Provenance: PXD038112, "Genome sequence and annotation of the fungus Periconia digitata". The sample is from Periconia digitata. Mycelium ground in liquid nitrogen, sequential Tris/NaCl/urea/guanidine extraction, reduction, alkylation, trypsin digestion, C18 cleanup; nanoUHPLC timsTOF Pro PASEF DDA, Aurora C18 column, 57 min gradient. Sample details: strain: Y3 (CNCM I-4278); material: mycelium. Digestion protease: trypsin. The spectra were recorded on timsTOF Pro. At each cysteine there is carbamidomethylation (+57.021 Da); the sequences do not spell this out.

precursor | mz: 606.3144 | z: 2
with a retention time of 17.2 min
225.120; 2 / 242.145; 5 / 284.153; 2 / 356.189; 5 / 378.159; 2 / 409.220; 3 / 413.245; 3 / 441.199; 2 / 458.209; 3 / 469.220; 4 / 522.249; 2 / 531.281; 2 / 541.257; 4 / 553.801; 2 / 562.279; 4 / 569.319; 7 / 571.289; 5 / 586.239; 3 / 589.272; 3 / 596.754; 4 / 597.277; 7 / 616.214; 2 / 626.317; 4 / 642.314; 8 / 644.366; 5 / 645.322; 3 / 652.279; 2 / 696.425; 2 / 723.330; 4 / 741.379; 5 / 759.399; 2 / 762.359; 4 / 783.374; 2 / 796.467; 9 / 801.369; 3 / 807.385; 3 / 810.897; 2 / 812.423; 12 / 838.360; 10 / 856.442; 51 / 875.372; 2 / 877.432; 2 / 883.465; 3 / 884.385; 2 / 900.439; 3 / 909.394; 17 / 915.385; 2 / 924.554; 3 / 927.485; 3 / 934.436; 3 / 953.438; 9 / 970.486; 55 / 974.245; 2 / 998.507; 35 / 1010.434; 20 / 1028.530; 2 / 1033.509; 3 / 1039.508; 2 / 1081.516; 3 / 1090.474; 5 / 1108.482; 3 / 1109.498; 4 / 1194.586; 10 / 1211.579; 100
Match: LQNPDIEVQR
Probability correct: 0.99
PTMs: none | Molecular formula: C51H86N16O18 | Mass error: -13.5 ppm | Share of listed intensity explained: 28% | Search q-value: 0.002 | Measured neutral mass: 1210.614 Da | Peptide ends: one end was not made by the enzyme | Order not fixed by the main ion series: L1-Q2, E7-R10
Peaks accounted for: 970.486 [y8], 856.442 [y7], 644.366 [y5], 356.189 [b3], 741.379 [y6-H2O], 242.145 [b2], 541.257 [y9-NH3^2], 1081.516 [y9-NH3], 531.281 [y4], 759.399 [y6], 225.120 [b2-NH3]